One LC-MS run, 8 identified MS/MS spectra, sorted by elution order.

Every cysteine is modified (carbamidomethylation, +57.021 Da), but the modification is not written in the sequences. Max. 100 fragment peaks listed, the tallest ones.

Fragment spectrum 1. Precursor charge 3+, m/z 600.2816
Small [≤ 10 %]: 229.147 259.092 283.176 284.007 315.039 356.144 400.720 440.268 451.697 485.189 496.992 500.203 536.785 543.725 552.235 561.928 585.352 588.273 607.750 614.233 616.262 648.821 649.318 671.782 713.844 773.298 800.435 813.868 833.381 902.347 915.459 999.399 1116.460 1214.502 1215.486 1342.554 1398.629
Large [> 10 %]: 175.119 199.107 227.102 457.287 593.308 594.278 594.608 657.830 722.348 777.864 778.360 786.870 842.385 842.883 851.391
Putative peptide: PEEEENRDSQQPGKR, 0.99
Bond coverage: 11 of 14 | Precursor neutral mass: 1797.823 Da | Residues the ladder does not order: N6-R7, P12-K14
Matched peaks: y13++ 786.870; y14++ 851.391; a2 199.107; b2 227.102; y12++ 722.348; precursor-NH3+++ 594.608; y4 457.287; y10++ 593.308; precursor-H2O+++ 594.278; y13-NH3++ 778.360; y1 175.119; y14-NH3++ 842.883; y11++ 657.830; y13-H2O++ 777.864; y14-H2O++ 842.385; b3 356.144; y7 800.435; b11++ 671.782; y5 585.352; internal-PGK 283.176; b11 1342.554; y7++ 400.720; b4 485.189; b8++ 500.203; y11-NH3++ 649.318; b10++ 607.750; b8 999.399; y12-NH3++ 713.844; b10 1214.502; y4++ 229.147; b5 614.233; y11-H2O++ 648.821; y8 915.459; internal-EE 259.092; b9++ 543.725

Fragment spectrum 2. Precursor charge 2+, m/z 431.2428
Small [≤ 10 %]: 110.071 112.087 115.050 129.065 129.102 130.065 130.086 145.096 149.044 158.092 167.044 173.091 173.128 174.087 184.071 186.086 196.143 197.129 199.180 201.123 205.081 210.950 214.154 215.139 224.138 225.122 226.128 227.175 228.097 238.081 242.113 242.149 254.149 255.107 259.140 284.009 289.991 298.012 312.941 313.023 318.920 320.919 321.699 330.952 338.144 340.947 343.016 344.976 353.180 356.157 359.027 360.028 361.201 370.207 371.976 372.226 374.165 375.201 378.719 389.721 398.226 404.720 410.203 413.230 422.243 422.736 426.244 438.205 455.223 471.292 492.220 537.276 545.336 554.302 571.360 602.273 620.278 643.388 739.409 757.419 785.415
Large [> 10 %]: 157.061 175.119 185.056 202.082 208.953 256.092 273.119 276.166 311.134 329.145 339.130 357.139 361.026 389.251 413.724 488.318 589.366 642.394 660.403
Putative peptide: SNATVLTR, 0.99
Bond coverage: 6 of 7 | Precursor neutral mass: 860.471 Da | Residues the ladder does not order: S1-N2
Matched peaks: y6 660.403; y4 488.318; y5 589.366; b2 202.082; y3 389.251; b2-NH3 185.056; y1 175.119; b3 273.119; y2 276.166; b3-NH3 256.092; y6-H2O 642.394; b4-NH3 357.139; a2 174.087; internal-LT-H2O 197.129; b4-H2O 356.157; y2-NH3 259.140; y3-NH3 372.226; y1-NH3 158.092; y6-H2O++ 321.699; internal-AT 173.091; b3-H2O 255.107; y5-H2O 571.360; y7-NH3 757.419; y7-H2O++ 378.719; internal-AT-CO 145.096; b4 374.165; internal-TV 201.123; internal-NA 186.086; imm R-NH3 112.087; y4-NH3 471.292; b5-H2O 455.223; b2-H2O 184.071; internal-TV-CO 173.128; internal-LT 215.139

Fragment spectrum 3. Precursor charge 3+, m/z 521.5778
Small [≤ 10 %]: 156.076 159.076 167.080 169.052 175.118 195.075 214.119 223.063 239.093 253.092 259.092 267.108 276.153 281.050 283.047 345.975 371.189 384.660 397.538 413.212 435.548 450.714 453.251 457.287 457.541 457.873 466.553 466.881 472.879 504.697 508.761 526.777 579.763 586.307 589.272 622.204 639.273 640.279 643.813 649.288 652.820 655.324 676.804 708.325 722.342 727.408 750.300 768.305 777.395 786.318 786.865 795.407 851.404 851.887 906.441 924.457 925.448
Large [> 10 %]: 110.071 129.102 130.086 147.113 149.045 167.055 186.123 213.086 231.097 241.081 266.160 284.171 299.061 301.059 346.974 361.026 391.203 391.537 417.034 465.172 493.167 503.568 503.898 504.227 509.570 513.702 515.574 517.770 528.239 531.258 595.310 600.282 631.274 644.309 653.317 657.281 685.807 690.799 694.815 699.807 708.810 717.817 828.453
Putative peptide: EEDHEKERPEHK, 0.98
Bond coverage: 7 of 11 | Precursor neutral mass: 1561.712 Da | Residues the ladder does not order: E5-K6, E7-P9
Matched peaks: precursor-H2O+++ 515.574; b11++ 708.810; y1-H2O 129.102; b11-H2O++ 699.807; imm H 110.071; b2-H2O 241.081; y1-NH3 130.086; y1 147.113; b10-H2O++ 631.274; a2 231.097; y9++ 595.310; y2 284.171; b4-H2O 493.167; y10-NH3++ 644.309; y8-H2O++ 517.770; y2-H2O 266.160; y10-H2O++ 643.813; b10++ 640.279; b6++ 384.660; y8++ 526.777; y10++ 652.820; y10+++ 435.548; y6-H2O 777.395; b5-H2O 622.204; y7-H2O++ 453.251; b2 259.092; y6 795.407; y3 413.212; b6-H2O 750.300

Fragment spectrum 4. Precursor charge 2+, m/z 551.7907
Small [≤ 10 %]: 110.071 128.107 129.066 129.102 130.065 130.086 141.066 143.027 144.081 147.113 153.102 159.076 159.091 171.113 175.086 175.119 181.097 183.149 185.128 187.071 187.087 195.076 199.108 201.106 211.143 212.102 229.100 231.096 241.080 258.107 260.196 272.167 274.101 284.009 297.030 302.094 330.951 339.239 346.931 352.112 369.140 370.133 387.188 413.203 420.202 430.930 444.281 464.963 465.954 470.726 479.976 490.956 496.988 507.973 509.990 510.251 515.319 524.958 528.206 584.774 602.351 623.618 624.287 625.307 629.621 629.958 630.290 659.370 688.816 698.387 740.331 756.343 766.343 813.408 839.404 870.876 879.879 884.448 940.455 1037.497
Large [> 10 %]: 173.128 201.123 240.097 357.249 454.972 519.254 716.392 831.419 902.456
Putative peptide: SLADGGSASPIK, 0.99
Bond coverage: 10 of 11 | Precursor neutral mass: 1101.567 Da | Residues the ladder does not order: S1-L2
Matched peaks: a2 173.128; y10 902.456; b2 201.123; y9 831.419; y8 716.392; y3 357.249; y4 444.281; y1 147.113; y7 659.370; y10-H2O 884.448; y1-H2O 129.102; y6 602.351; y5 515.319; y1-NH3 130.086; internal-AD 187.071; y9-H2O 813.408; b4 387.188; internal-PI 211.143; internal-SA 159.076; internal-PI-CO 183.149; internal-SA-H2O 141.066; y3-H2O 339.239; internal-LA 185.128; y2 260.196; y8-H2O 698.387

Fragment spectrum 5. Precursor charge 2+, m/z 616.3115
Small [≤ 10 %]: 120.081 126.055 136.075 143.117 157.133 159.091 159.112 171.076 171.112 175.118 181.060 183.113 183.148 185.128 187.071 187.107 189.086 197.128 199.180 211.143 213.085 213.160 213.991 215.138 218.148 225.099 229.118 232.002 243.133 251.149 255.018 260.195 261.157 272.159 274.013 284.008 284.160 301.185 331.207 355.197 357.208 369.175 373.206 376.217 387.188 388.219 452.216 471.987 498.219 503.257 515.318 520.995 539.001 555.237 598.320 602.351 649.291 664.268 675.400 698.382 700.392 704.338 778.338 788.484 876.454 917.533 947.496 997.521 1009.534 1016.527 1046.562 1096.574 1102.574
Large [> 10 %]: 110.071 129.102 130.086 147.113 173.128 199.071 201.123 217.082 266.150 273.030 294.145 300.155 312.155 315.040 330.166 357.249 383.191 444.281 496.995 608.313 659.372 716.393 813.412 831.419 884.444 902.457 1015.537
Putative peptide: ESLADGGSASPIK, 0.99
Bond coverage: 12 of 12 | Precursor neutral mass: 1230.608 Da | Residues the ladder does not order: none
Matched peaks: y9 831.419; y8 716.393; y10 902.457; b3-H2O 312.155; y3 357.249; b2-H2O 199.071; y4 444.281; y1-H2O 129.102; y1 147.113; b2 217.082; y7 659.372; y11 1015.537; b4-H2O 383.191; b3 330.166; internal-SL 201.123; internal-SL-CO 173.128; internal-LAD 300.155; y9-H2O 813.412; y10-H2O 884.444; y1-NH3 130.086; internal-LA 185.128; internal-LA-CO 157.133; a2 189.086; internal-PI-CO 183.148; y6 602.351; b5-H2O 498.219; y5 515.318; internal-PI 211.143; y8-H2O 698.382; y12 1102.574; y2 260.195; internal-AD 187.071; internal-SLAD 387.188; internal-SLA 272.159; y11-H2O 997.521; internal-SL-H2O 183.113; b6-H2O 555.237

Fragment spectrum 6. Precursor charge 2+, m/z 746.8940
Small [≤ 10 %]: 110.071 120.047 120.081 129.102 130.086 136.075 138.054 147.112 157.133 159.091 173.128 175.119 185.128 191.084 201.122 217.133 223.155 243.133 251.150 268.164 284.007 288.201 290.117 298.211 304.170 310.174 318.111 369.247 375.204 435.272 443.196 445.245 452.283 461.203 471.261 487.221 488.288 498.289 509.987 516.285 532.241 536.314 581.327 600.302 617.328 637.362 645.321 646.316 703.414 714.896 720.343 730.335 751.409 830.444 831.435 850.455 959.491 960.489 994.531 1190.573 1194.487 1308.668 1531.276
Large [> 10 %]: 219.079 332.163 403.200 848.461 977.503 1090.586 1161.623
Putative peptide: LAM[+15.9949]ALEPNTTFLR, 0.99
Bond coverage: 11 of 12 | Precursor neutral mass: 1491.773 Da | Residues the ladder does not order: L1-A2
Matched peaks: y7 848.461; y8 977.503; y9 1090.586; b3 332.163; y10 1161.623; b4 403.200; internal-AM[+15.9949] 219.079; internal-AM[+15.9949]A 290.117; a5 488.288; b5 516.285; y1 175.119; b2 185.128; b6-CH4SO 581.327; internal-AM[+15.9949]-CO 191.084; a4 375.204; internal-M[+15.9949]ALE 461.203; y8-NH3 960.489; y7-NH3 831.435; y8-H2O 959.491; precursor-CH4SO++ 714.896; b5-CH4SO 452.283; b6 645.321; b3-CH4SO 268.164; a2 157.133; a6 617.328; y6 751.409; y2 288.201; y7-H2O 830.444; y5 637.362; a3 304.170; y3 435.272; imm F 120.081; y11 1308.668; internal-LE 243.133; y4 536.314; y11-NH3++ 646.316

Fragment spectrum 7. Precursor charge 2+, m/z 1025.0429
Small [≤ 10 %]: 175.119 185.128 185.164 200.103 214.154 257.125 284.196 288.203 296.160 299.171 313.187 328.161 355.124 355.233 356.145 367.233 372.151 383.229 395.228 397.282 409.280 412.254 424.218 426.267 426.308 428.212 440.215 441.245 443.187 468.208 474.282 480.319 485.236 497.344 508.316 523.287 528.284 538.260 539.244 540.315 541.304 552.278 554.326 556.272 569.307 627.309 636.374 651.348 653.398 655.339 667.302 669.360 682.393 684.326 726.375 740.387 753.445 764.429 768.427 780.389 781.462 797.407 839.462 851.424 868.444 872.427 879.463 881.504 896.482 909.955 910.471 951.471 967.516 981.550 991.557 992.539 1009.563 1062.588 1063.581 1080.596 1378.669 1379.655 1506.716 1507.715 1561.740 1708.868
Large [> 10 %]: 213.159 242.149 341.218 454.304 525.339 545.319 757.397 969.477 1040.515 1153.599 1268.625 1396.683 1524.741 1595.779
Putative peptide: VLQIAQQDLAPDPDAWLR, 0.99
Bond coverage: 15 of 17 | Precursor neutral mass: 2048.071 Da | Residues the ladder does not order: V1-L2, P13-D14
Matched peaks: y8 969.477; y6 757.397; b3 341.218; y9 1040.515; y4 545.319; y11 1268.625; y10 1153.599; y14 1595.779; internal-LQ 242.149; b5 525.339; y12 1396.683; y13 1524.741; b2 213.159; b4 454.304; y1 175.119; b8 896.482; b6 653.398; internal-QIA 313.187; a2 185.164; y13-NH3 1507.715; y12-NH3 1379.655; y2 288.203; y3 474.282; b10 1080.596; b9 1009.563; internal-LQ-CO 214.154; y15 1708.868; b7 781.462; internal-QIAQ 441.245; internal-LQI 355.233; internal-AQQD 443.187; a5 497.344; a4 426.308; b10-NH3 1063.581; y7 872.427; internal-LQIA 426.267; internal-AQ 200.103; internal-QQD 372.151; b5-NH3 508.316; internal-IA 185.128; b6-NH3 636.374; b9-NH3 992.539; internal-QQ 257.125; b10-H2O 1062.588; internal-AQQ 328.161; b8-NH3 879.463; y8-H2O 951.471; y12-H2O 1378.669; b9-H2O 991.557; internal-QDLA 428.212; b7-NH3 764.429; y16-H2O++ 909.955; internal-QQDL 485.236

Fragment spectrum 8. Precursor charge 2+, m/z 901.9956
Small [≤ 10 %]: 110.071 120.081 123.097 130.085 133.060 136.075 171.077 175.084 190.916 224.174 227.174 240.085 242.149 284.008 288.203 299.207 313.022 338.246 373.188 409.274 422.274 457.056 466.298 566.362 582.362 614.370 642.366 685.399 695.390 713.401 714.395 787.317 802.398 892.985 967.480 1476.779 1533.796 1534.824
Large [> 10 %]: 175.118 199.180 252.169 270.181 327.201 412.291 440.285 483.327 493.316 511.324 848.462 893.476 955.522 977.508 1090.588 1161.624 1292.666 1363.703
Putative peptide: RLGLAMALEPNTTFLR, 0.90
Bond coverage: 10 of 15 | Precursor neutral mass: 1801.977 Da | Residues the ladder does not order: R1-L2, P10-F14
Matched peaks: y7 848.462; y11 1292.666; y9 1090.588; y10 1161.624; y12 1363.703; y8 977.508; b5-H2O 493.316; b9 955.522; y1 175.118; precursor-NH3++ 893.476; b6 642.366; b7-H2O 695.390; b7 713.401; y14 1533.796; precursor-H2O++ 892.985; y13 1476.779; imm F 120.081; internal-GLA 242.149; y2 288.203; internal-GLAM 373.188

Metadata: Species: Homo sapiens. The fragments were produced by HCD.